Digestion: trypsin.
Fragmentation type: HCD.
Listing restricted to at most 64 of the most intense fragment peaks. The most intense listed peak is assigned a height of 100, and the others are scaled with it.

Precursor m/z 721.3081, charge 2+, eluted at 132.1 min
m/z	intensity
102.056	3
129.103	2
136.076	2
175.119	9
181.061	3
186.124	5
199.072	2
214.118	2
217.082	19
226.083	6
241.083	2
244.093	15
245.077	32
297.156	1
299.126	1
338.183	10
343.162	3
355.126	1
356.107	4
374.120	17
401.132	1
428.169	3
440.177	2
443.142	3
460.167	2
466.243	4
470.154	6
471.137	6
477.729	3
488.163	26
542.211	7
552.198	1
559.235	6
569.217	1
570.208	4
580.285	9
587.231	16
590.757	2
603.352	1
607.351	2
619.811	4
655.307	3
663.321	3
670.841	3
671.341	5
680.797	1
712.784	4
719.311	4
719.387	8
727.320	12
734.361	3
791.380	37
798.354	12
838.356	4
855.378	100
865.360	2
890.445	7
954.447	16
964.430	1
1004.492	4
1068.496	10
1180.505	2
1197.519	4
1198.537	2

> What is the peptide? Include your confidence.
  DEENVGAM(+15.99)NQYR - 99%

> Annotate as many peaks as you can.
175.119 [y1], 338.183 [y2], 466.243 [y3], 580.285 [y4], 727.320 [y5], 798.354 [y6], 855.378 [y7], 954.447 [y8], 477.729 [y8^2], 1068.496 [y9], 245.077 [b2], 374.120 [b3], 488.163 [b4], 587.231 [b5], 663.321 [y5-CH4SO], 734.361 [y6-CH4SO], 791.380 [y7-CH4SO], 838.356 [y7-NH3], 890.445 [y8-CH4SO], 1004.492 [y9-CH4SO], 1180.505 [y10-NH3], 590.757 [y10-NH3^2], 356.107 [b3-H2O], 470.154 [b4-H2O], 471.137 [b4-NH3], 569.217 [b5-H2O], 570.208 [b5-NH3], 217.082 [a2], 460.167 [a4], 559.235 [a5], 186.124 [int NV-CO], 214.118 [int NV], 226.083 [int EN-H2O], 244.093 [int EN], 343.162 [int ENV], 102.056 [immonium E], 136.076 [immonium Y]

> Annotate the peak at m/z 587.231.
The m/z 587.231 peak is b5, meaning the first 5 residues (DEENV), charge 1+.

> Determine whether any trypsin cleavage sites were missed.
None present.

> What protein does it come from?
Serine/threonine-protein kinase RIO2 (RIOK2, Q9BVS4), residues 467 to 478.

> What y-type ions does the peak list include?
y1, y2, y3, y4, y5, y6, y7, y8 and y9.